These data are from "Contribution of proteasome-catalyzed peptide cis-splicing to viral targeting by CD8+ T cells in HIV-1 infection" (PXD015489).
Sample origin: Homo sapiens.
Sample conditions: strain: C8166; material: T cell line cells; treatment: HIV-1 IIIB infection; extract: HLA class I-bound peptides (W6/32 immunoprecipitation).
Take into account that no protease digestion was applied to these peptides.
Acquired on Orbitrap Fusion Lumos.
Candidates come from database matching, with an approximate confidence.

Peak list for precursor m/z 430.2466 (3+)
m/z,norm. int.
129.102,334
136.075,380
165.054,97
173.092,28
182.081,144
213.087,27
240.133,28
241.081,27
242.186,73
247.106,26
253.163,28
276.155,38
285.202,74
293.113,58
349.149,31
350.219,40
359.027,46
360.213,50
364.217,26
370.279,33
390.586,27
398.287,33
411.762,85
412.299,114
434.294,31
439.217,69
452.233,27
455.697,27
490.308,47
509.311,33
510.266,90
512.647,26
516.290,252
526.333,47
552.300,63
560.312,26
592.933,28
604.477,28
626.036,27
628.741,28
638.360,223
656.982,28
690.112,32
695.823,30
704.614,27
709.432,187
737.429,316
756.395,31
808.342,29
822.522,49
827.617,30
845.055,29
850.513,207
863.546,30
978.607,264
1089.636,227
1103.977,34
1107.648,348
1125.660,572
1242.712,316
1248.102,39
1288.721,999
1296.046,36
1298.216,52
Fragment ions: y_1 = 182.081, y_3 = 439.217, y_4 = 552.300, y_8(3+) = 350.219, b_2 = 241.081, b_4 = 510.266, b_5 = 638.360, b_6 = 737.429, b_7 = 850.513, b_8 = 978.607, b_9 = 1107.648, y_2-H2O = 293.113, b_6-H2O(2+) = 360.213, b_9-H2O = 1089.636, a_2 = 213.087, a_6 = 709.432, a_7 = 822.522, prec = 1288.721, internal LRK = 398.287, immonium Y = 136.075
Peptide matches:
* (-17.03)-QELRKVIKEY: high
Mods: cyclisation to pyroglutamate on the N-terminus; Molecular formula: C59H97N15O17; Mass error: -0.6 ppm; Share of listed intensity explained: 56%; Cleavages seen: 7 of 9; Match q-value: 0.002; Protein match: Exocyst complex component 1 (EXOC1, Q9NV70); Position in protein: 807-816; Precursor neutral mass: 1287.718 Da